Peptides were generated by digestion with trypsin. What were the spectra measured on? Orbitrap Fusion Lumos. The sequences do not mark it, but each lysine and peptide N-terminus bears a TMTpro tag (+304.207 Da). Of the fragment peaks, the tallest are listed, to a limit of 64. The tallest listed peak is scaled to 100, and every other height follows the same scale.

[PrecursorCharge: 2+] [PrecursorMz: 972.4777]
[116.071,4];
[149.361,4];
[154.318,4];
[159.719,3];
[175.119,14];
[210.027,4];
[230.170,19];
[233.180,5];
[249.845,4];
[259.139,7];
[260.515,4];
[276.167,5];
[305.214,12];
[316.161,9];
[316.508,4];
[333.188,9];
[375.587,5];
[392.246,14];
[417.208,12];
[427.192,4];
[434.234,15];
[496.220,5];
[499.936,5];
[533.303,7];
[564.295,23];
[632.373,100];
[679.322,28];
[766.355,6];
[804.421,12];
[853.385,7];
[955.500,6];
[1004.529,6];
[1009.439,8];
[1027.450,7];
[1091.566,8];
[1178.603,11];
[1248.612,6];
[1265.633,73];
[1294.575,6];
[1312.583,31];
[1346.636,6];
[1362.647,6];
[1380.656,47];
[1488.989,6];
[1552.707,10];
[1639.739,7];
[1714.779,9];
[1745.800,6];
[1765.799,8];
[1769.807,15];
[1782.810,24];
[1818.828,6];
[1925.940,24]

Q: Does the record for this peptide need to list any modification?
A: Yes. What should be reported: deamidation on N4.

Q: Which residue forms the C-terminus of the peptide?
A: Arginine, symbol R.

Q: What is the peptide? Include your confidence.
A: SGDN(deam)SSSSLGDVVTGTR (firm)

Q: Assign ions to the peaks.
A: 175.119: y1, 276.167: y2, 333.188: y3, 434.234: y4, 533.303: y5, 632.373: y6, 804.421: y8, 1004.529: y10, 1091.566: y11, 1178.603: y12, 1265.633: y13, 1380.656: y14, 1552.707: y16, 392.246: b1, 564.295: b3, 679.322: b4, 766.355: b5, 853.385: b6, 1027.450: b8, 1312.583: b11, 259.139: y2-NH3, 316.161: y3-NH3, 417.208: y4-NH3, 1248.612: y13-NH3, 1362.647: y14-H2O, 1009.439: b8-H2O, 1294.575: b11-H2O, 305.214: intact tag

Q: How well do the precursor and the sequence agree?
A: The deviation from the calculated m/z of 972.4775 is +0.2 ppm.

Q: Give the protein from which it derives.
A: Voltage-dependent L-type calcium channel subunit beta-1 (Cacnb1, Q8R3Z5), residues 186 to 202.